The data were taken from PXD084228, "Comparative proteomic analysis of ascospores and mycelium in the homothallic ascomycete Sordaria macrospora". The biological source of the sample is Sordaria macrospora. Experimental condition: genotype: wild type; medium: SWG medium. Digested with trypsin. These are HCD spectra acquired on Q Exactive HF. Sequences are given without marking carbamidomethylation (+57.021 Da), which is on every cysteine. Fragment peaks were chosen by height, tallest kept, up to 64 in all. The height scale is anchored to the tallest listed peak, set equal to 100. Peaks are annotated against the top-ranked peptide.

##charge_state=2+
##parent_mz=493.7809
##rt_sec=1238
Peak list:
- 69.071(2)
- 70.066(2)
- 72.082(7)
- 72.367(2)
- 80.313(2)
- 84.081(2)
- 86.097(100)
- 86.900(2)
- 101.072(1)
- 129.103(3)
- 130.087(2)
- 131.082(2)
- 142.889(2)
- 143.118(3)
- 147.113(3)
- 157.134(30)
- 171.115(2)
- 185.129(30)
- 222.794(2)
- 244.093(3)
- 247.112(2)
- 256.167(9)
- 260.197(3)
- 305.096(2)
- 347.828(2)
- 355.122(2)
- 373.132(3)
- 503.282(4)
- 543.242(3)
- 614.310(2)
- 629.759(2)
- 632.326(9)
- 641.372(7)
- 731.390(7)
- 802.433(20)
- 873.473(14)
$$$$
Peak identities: y1 = 147.113, y2 = 260.197, y4 = 503.282, y5 = 632.326, y6 = 731.390, y7 = 802.433, y8 = 873.473, b2 = 185.129, b3 = 256.167, y1-18 = 129.103, y1-17 = 130.087, y5-18 = 614.310, a2 = 157.134, int AV-28 = 143.118, int AV = 171.115, int EN = 244.093, imm. V = 72.082, imm. K-17 = 84.081, imm. L/I = 86.097
Ranking: {"IAAVENELK": 0.99}
Modified residues: none
Formula: C43H75N11O15
Theoretical neutral mass: 985.5444 Da
Bond coverage: 7 of 8
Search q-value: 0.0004
Source protein: Mitochondrial import inner membrane translocase subunit (SMACR_00208, A0A8S9A762)
Location: 15-23